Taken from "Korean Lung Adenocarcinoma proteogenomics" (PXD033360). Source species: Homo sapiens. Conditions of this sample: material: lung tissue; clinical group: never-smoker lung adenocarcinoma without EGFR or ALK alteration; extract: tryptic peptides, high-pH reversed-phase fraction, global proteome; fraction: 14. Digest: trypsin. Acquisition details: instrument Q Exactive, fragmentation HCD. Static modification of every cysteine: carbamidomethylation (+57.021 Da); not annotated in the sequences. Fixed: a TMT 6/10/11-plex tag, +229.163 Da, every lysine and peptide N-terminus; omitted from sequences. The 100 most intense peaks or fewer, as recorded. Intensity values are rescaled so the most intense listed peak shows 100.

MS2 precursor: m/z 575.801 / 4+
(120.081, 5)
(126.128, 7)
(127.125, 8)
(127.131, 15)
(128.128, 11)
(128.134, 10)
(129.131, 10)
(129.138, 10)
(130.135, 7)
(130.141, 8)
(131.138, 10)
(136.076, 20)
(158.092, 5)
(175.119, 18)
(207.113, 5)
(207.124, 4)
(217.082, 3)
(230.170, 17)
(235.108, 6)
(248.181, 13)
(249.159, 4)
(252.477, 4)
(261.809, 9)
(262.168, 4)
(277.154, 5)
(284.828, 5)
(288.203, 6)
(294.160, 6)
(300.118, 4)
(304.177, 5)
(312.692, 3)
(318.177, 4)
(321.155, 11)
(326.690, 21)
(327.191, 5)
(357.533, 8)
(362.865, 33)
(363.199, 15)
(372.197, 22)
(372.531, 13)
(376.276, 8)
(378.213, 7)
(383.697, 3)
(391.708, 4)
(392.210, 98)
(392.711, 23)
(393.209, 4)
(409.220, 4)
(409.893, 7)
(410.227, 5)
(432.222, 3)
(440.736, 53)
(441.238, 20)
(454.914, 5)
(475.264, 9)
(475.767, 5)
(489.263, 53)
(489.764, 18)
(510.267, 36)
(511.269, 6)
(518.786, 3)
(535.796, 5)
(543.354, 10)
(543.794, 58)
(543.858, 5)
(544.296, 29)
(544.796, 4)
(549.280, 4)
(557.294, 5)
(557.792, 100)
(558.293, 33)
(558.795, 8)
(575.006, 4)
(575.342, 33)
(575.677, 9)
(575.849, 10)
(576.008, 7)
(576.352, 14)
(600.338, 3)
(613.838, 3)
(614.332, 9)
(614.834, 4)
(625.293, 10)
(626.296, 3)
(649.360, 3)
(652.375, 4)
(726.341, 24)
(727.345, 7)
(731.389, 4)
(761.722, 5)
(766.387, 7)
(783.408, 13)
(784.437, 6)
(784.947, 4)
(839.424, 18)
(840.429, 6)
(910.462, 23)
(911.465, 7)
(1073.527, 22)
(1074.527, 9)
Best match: RHEMPPHIYAITDTAYR
Est. probability: 0.99
Also possible: none
Modifications: only the fixed ones
Chemical formula: C100[13C]4H159N28[15N]O28S
Calculated mass: 2299.1735 Da
Share of listed intensity explained: 71%
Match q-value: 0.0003
Protein: Myosin-9 (MYH9, P35579)
Residues: 143-159
Measured neutral mass: 2299.175 Da
Order taken from the database: R1-H2, A15-Y16
Annotation: y1 = 175.12, y3 = 409.22, y4 = 510.27, y5 = 625.29, y6 = 726.34, y7 = 839.42, y8 = 910.46, y9 = 1073.53, b2^2+ = 262.17, b3 = 652.38, b3^2+ = 326.69, b4 = 783.41, b4^2+ = 392.21, b4^3+ = 261.81, b5^2+ = 440.74, b5^3+ = 294.16, b6^2+ = 489.26, b7^2+ = 557.79, b7^3+ = 372.20, b8^2+ = 614.33, b8^3+ = 409.89, b10^2+ = 731.39, y1-NH3 = 158.09, y2-NH3 = 321.16, b3-NH3^2+ = 318.18, b4-NH3 = 766.39, b4-NH3^2+ = 383.70, b5-NH3^2+ = 432.22, b7-NH3^2+ = 549.28, internal-YA-CO = 207.11, internal-TD = 217.08, internal-YA = 235.11, internal-IY-CO = 249.16, internal-IY = 277.15, internal-PHIY = 511.27, imm(Y) = 136.08, cleaved tag = 230.17, tag reporter = 126.13, tag reporter = 127.13, tag reporter = 127.13, tag reporter = 128.13, tag reporter = 128.13, tag reporter = 129.13, tag reporter = 129.14, tag reporter = 130.14, tag reporter = 130.14, tag reporter = 131.14, b3^2+ isotope = 327.19, b7^3+ isotope = 372.53, b4^2+ isotope = 392.71, b8^3+ isotope = 410.23, b5^2+ isotope = 441.24, b6^2+ isotope = 489.76, b7^2+ isotope = 558.29, b7^2+ 2nd isotope = 558.80, b8^2+ isotope = 614.83, y5 isotope = 626.30, y6 isotope = 727.35, y7 isotope = 840.43, y8 isotope = 911.47, y9 isotope = 1074.53